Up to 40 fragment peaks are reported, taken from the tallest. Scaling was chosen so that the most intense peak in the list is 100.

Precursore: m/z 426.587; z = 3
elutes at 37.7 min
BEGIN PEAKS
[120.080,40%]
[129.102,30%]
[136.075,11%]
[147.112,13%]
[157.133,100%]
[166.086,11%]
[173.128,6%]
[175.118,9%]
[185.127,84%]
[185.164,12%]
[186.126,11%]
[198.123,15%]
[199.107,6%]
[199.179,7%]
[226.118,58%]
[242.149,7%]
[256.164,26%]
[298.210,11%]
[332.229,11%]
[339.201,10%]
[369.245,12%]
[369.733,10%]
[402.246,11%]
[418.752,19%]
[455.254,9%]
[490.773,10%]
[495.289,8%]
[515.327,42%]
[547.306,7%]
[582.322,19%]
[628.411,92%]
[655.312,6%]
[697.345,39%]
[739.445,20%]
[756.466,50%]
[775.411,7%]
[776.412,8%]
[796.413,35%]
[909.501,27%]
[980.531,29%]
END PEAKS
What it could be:
- IALALVDSYGKK - 99%
Modified residues: none | Elemental formula: C59H100N14O17 | Monoisotopic mass: 1276.7391 Da | Cleavages seen: 9 of 11 | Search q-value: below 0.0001 | Protein match: THO complex subunit 2 (CELE_T21B10.3, Q22624) | Location: 665-676 | Species: Caenorhabditis elegans
Peak labels:
BEGIN PEAKS
[120.080,40%] "unknown"
[129.102,30%] "y1-H2O"
[136.075,11%] "Y immonium"
[147.112,13%] "y1"
[157.133,100%] "a2"
[166.086,11%] "unknown"
[173.128,6%] "unknown"
[175.118,9%] "unknown"
[185.127,84%] "b2"
[185.164,12%] "unknown"
[186.126,11%] "unknown"
[198.123,15%] "unknown"
[199.107,6%] "unknown"
[199.179,7%] "unknown"
[226.118,58%] "unknown"
[242.149,7%] "unknown"
[256.164,26%] "int ALA"
[298.210,11%] "b3"
[332.229,11%] "y3"
[339.201,10%] "unknown"
[369.245,12%] "b4"
[369.733,10%] "unknown"
[402.246,11%] "unknown"
[418.752,19%] "unknown"
[455.254,9%] "y8²⁺"
[490.773,10%] "y9²⁺"
[495.289,8%] "y4"
[515.327,42%] "unknown"
[547.306,7%] "y10²⁺"
[582.322,19%] "y5"
[628.411,92%] "unknown"
[655.312,6%] "unknown"
[697.345,39%] "y6"
[739.445,20%] "unknown"
[756.466,50%] "unknown"
[775.411,7%] "unknown"
[776.412,8%] "unknown"
[796.413,35%] "y7"
[909.501,27%] "y8"
[980.531,29%] "y9"
END PEAKS

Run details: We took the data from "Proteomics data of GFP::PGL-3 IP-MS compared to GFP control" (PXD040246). The sample was obtained from Caenorhabditis elegans. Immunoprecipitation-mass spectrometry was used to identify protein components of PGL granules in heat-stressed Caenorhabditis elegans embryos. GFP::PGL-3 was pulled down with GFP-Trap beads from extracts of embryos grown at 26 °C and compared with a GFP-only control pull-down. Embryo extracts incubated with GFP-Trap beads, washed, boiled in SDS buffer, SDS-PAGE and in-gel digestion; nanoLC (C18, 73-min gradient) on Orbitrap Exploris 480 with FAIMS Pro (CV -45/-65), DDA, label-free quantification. Sample details: material: embryos; treatment: heat stress (26 °C); extract: GFP-Trap immunoprecipitation. The protein sample was treated with trypsin for digestion. MS/MS on Orbitrap Exploris 480, fragmentation by HCD.